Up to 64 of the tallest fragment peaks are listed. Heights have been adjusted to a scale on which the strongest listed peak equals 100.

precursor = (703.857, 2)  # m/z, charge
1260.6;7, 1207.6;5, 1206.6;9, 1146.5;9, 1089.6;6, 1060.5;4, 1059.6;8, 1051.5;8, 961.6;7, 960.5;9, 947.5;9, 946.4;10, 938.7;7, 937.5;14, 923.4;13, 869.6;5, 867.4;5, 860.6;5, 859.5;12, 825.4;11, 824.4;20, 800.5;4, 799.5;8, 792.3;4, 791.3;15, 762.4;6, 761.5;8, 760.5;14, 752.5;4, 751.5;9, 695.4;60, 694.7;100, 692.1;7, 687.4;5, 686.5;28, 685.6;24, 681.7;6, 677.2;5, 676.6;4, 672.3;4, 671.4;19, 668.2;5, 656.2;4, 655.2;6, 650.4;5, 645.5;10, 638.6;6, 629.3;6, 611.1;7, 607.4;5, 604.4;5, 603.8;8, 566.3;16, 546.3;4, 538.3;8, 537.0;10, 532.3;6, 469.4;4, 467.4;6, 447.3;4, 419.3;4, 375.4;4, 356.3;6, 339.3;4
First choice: TN[Deamidated]TETVDLANISK (very likely, 95%)
Modifications: deamidation on N2
Elemental formula: C58H99N15O25
Monoisotopic mass: 1405.6937 Da
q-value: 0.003
Precursor neutral mass: 1405.699 Da
Residues whose order the peaks leave open: T1-T3, I11-S12
Ions assigned:
- 532.3: y(5)+
- 645.5: y(6)+
- 760.5: y(7)+
- 859.5: y(8)+
- 960.5: y(9)+
- 1089.6: y(10)+
- 447.3: b(4)+
- 946.4: b(9)+
- 1060.5: b(10)+
- 1260.6: b(12)+
- 629.3: b(6)-H2O+
- 694.7: precursor-H2O++
- 761.5: y(7)+ isotope
- 860.6: y(8)+ isotope
- 961.6: y(9)+ isotope

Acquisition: Species listed for the study: Bathymodiolus thermophilus and Bathymodiolus azoricus. Experimental condition: material: gill tissue. Digestion enzyme: trypsin. Low-resolution MS/MS; allow 0.5 m/z on fragment masses.